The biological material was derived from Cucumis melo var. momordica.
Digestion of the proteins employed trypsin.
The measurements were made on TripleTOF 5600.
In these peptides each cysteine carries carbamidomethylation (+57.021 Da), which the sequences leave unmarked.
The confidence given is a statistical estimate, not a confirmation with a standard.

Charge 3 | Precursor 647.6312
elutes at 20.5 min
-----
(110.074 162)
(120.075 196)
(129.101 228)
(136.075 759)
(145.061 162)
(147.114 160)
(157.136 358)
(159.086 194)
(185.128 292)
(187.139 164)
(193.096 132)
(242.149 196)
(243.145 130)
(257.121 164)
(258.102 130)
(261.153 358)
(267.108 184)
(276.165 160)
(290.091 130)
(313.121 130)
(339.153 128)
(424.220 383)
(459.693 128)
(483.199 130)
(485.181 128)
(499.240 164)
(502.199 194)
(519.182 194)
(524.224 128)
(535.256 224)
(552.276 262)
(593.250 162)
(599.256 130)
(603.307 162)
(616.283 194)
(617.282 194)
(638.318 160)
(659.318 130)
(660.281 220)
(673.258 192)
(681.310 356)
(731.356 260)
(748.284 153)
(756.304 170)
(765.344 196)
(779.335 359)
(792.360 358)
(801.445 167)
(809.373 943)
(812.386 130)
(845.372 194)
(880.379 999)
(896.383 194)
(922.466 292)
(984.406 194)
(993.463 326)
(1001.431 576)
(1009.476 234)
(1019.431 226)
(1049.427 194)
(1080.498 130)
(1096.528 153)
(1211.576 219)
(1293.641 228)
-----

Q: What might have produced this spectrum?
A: AIGSGSEGADSSLQEQYNK (prob. 0.99)

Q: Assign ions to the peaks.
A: y(1)-18 = 129.101 | imm. Y = 136.075 | internal-GS = 145.061 | y(1) = 147.114 | a(2) = 157.136 | b(2) = 185.128 | b(3) = 242.149 | y(2)-18 = 243.145 | y(2) = 261.153 | y(3) = 424.220 | y(4)-17 = 535.256 | y(4) = 552.276 | y(5) = 681.310 | y(6)-17 = 792.360 | y(6) = 809.373 | b(10) = 845.372 | y(7) = 922.466 | b(12)-18 = 1001.431 | y(8) = 1009.476 | b(12) = 1019.431 | y(9) = 1096.528 | y(10) = 1211.576

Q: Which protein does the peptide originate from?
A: Proteasome subunit alpha type (E5676_scaffold302G00380, A0A5A7TPN9), residues 167 to 185.

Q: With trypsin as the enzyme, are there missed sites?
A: Zero missed sites.

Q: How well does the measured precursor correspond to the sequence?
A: m/z (calc) = 647.6326; error = -2.1 ppm.